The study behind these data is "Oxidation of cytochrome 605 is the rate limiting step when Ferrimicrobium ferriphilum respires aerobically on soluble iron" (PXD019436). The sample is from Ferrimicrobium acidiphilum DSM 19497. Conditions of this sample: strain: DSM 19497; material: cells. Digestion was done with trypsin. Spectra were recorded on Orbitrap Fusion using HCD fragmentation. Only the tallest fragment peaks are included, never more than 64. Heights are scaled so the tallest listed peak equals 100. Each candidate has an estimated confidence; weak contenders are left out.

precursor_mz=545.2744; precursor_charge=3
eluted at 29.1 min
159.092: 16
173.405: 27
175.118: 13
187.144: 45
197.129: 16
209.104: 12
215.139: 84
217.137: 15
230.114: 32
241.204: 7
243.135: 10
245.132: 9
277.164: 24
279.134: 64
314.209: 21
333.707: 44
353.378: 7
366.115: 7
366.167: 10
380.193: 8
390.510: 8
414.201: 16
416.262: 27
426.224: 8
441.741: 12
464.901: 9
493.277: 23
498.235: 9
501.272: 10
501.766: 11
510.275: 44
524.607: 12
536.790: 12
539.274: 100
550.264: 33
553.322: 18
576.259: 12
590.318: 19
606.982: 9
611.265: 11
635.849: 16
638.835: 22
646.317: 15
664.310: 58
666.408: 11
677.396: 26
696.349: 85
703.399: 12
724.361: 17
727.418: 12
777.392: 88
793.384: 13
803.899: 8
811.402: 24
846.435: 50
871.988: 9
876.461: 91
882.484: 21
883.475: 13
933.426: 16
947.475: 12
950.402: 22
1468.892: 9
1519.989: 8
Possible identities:
#1 EIDWAHTDLHIQR (secure)
Modified residues: none | Monoisotopic mass: 1632.8009 Da | Error: +0.3 ppm | Explained intensity: 39% | Backbone bonds with an ion: 8 of 12 | Taxon: Ferrimicrobium acidiphilum | Neutral mass: 1632.801 Da | Stretches of unproven order: E1-I2, W4-A5, T7-D8, I11-Q12
Matched peaks: y1+ = 175.118, y3+ = 416.262, y4+ = 553.322, y4++ = 277.164, y5+ = 666.408, y5++ = 333.707, y7+ = 882.484, y7++ = 441.741, y8++ = 510.275, y10++ = 638.835, y10+++ = 426.224, y11++ = 696.349, b2+ = 243.135, y8-H2O++ = 501.272, y8-NH3++ = 501.766, y9-H2O++ = 536.790, b8-H2O+ = 950.402, a2+ = 215.139, precursor-H2O+++ = 539.274, imm W = 159.092
Likely co-fragmented peptide: TLVINPYDR/2 at m/z 545.80, with b3+ = 314.209, y4+ = 550.264, y5+ = 664.310, y6+ = 777.392, y7+ = 876.461